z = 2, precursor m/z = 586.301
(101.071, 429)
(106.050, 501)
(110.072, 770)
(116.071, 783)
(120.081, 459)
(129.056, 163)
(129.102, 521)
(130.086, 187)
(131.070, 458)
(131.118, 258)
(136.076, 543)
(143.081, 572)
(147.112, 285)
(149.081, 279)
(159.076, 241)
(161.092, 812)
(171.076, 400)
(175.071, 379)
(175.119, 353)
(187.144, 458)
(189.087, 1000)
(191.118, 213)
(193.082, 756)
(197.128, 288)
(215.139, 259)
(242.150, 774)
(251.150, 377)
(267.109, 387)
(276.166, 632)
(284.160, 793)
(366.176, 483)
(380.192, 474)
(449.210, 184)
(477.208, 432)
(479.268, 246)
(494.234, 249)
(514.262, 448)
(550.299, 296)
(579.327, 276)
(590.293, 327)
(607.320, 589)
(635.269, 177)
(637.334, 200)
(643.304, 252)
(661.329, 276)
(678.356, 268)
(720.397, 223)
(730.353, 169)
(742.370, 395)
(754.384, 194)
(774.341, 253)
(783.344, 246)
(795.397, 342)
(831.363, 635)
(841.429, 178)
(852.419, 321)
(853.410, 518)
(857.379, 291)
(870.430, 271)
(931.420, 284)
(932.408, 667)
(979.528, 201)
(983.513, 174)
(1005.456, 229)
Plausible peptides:
  STIQVEHLASS [99%]
Modifications: none
Monoisotopic mass: 1170.5881 Da
Matched intensity: 40%
Protein match: Zinc finger protein 384 (ZNF384, Q8TF68)
Position in protein: 567-577
Observed mass: 1170.587 Da
Peptide ends: one end was not made by the enzyme
Residues the ladder does not order: S1-T2, L8-A9
Annotated peaks:
(101.071, 429) [Q immonium]
(106.050, 501) [y1]
(110.072, 770) [H immonium]
(116.071, 783) [?]
(120.081, 459) [?]
(129.056, 163) [?]
(129.102, 521) [?]
(130.086, 187) [?]
(131.070, 458) [?]
(131.118, 258) [?]
(136.076, 543) [?]
(143.081, 572) [?]
(147.112, 285) [?]
(149.081, 279) [?]
(159.076, 241) [?]
(161.092, 812) [a2]
(171.076, 400) [b2-H2O]
(175.071, 379) [y2-H2O]
(175.119, 353) [?]
(187.144, 458) [?]
(189.087, 1000) [b2]
(191.118, 213) [?]
(193.082, 756) [y2]
(197.128, 288) [?]
(215.139, 259) [?]
(242.150, 774) [?]
(251.150, 377) [?]
(267.109, 387) [?]
(276.166, 632) [?]
(284.160, 793) [b3-H2O]
(366.176, 483) [int. VEH]
(380.192, 474) [int. EHL]
(449.210, 184) [?]
(477.208, 432) [?]
(479.268, 246) [?]
(494.234, 249) [int. QVEH]
(514.262, 448) [y5]
(550.299, 296) [?]
(579.327, 276) [?]
(590.293, 327) [?]
(607.320, 589) [?]
(635.269, 177) [?]
(637.334, 200) [?]
(643.304, 252) [y6]
(661.329, 276) [?]
(678.356, 268) [?]
(720.397, 223) [?]
(730.353, 169) [?]
(742.370, 395) [y7]
(754.384, 194) [?]
(774.341, 253) [?]
(783.344, 246) [?]
(795.397, 342) [b7]
(831.363, 635) [?]
(841.429, 178) [?]
(852.419, 321) [y8-H2O]
(853.410, 518) [y8-NH3]
(857.379, 291) [?]
(870.430, 271) [y8]
(931.420, 284) [?]
(932.408, 667) [?]
(979.528, 201) [b9]
(983.513, 174) [y9]
(1005.456, 229) [?]

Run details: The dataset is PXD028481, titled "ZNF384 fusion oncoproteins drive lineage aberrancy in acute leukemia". Origin (species): Homo sapiens. Protease used: trypsin. Instrument used: Q Exactive. Fragmentation used: HCD.